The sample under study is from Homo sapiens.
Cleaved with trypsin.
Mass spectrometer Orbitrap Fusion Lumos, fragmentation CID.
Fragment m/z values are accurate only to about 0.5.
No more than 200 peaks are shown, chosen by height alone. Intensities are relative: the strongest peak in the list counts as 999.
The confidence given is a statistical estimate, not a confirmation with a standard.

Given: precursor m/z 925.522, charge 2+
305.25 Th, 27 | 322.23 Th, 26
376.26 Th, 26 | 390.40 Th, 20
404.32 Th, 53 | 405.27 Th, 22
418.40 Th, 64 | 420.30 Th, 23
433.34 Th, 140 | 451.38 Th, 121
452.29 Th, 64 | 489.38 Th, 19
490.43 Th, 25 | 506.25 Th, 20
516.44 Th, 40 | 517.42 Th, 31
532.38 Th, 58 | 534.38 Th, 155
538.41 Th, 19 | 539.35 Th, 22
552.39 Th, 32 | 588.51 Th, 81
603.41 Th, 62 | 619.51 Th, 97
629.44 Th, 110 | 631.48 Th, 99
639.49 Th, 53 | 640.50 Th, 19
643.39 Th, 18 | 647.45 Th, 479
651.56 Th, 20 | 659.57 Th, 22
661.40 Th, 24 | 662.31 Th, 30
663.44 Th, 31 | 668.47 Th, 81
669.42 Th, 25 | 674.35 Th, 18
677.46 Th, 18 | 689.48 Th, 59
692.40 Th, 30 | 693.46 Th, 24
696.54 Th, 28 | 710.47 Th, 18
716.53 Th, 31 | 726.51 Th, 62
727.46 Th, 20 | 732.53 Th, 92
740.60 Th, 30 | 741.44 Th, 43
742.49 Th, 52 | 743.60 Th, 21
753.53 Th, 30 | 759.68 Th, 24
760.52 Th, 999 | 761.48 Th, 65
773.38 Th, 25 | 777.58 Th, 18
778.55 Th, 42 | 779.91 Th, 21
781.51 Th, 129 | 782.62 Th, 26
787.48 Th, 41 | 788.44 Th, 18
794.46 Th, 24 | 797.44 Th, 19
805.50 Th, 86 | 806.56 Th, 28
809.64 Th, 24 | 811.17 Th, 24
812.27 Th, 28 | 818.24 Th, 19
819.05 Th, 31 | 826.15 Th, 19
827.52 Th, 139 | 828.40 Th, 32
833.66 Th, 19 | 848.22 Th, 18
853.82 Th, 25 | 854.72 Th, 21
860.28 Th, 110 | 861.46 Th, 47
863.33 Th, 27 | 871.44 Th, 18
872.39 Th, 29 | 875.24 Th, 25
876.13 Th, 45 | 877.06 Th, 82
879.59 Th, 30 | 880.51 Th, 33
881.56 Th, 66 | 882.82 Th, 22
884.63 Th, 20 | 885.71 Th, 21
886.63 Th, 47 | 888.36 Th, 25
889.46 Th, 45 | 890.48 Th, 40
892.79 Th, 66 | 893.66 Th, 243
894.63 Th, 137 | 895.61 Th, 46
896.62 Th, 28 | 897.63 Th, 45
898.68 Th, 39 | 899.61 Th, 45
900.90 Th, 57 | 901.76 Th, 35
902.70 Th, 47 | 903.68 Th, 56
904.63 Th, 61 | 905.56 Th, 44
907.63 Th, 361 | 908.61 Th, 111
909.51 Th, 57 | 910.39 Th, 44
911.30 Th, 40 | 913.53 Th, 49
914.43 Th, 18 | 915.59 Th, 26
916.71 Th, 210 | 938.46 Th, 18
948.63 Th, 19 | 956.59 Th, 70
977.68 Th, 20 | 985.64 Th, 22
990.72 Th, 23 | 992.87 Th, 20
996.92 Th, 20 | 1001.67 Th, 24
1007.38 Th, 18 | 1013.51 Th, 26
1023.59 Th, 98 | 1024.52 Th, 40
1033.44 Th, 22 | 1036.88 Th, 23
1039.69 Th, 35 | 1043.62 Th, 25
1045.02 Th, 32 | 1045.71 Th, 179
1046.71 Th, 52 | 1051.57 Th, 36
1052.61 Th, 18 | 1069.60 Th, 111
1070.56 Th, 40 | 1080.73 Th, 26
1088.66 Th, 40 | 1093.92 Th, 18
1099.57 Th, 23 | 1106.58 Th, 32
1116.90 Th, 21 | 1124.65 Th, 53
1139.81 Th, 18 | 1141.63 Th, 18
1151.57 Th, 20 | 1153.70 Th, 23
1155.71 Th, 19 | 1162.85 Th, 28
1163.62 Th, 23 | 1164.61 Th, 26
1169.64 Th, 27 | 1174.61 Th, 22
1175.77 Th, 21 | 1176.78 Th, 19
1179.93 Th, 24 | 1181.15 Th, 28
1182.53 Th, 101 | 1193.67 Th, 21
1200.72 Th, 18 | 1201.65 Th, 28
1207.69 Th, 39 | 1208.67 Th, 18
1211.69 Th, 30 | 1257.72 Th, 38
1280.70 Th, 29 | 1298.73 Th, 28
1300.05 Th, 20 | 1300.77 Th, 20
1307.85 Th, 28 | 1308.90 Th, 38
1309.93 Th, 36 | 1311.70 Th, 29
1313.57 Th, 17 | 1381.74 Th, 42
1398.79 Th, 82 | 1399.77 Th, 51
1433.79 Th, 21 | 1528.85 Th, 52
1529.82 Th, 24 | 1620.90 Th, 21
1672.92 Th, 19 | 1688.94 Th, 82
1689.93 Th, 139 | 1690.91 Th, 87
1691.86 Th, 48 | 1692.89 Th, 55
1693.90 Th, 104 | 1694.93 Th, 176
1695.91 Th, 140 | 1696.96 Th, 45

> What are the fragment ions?
451.38 y1 +K(+304.21); 552.39 y2 +T; 639.49 y3 +S; 726.51 y4 +S; 827.52 y5 +T; 956.59 y6 +E; 1069.60 y7 +L; 1311.70 y9 +EI; 1398.79 y10 +S; 539.35 b2 +(+304.21)-FS; 668.47 b3 +E; 781.51 b4 +I; 1023.59 b6 +LE; 1124.65 b7 +T; 1211.69 b8 +S; 1298.73 b9 +S; 433.34 y1-H2O; 534.38 y2-H2O; 647.45 y9-H2O++; 1193.67 b8-H2O; 1280.70 b9-H2O; 753.53 a4; 916.71 precursor-H2O++; 640.50 y3 13C; 669.42 b3 13C; 727.46 y4 13C; 782.62 b4 13C; 828.40 y5 13C; 1024.52 b6 13C; 1070.56 y7 13C

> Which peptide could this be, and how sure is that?
(+304.21)-FSEILETSSTK(+304.21) (high)

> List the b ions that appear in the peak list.
b2, b3, b4, b6, b7, b8 and b9.